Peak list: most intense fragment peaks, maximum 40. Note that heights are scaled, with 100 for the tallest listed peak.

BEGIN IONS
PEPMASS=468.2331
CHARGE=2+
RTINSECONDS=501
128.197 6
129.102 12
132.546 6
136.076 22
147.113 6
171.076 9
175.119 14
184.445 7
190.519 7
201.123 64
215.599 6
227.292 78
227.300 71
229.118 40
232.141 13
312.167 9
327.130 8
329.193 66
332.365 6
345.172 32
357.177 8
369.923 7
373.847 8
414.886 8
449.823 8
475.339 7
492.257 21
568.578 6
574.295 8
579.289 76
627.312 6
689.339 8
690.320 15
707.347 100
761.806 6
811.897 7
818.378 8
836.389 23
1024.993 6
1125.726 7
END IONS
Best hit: VEQSYPGR (prob. 99%)
Monoisotopic mass: 934.4508 Da
Precursor mass error: +0.9 ppm
Explained intensity: 63%
Source protein: Cell migration-inducing and hyaluronan-binding protein (CEMIP, Q8WUJ3)
Taxon: Homo sapiens
Neutral mass: 934.452 Da
Stretches of unproven order: none
Ion assignments: imm Y 136.076; y1 175.119; a2 201.123; b2 229.118; y2 232.141; y3-NH3 312.167; y3 329.193; y6-H2O^2 345.172; b3 357.177; y4 492.257; y5 579.289; y6-H2O 689.339; y6-NH3 690.320; y6 707.347; y7-H2O 818.378; y7 836.389

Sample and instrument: Sample origin: Homo sapiens. Enzyme used for proteolysis: trypsin. Instrument = Orbitrap Exploris 480; fragmentation = HCD.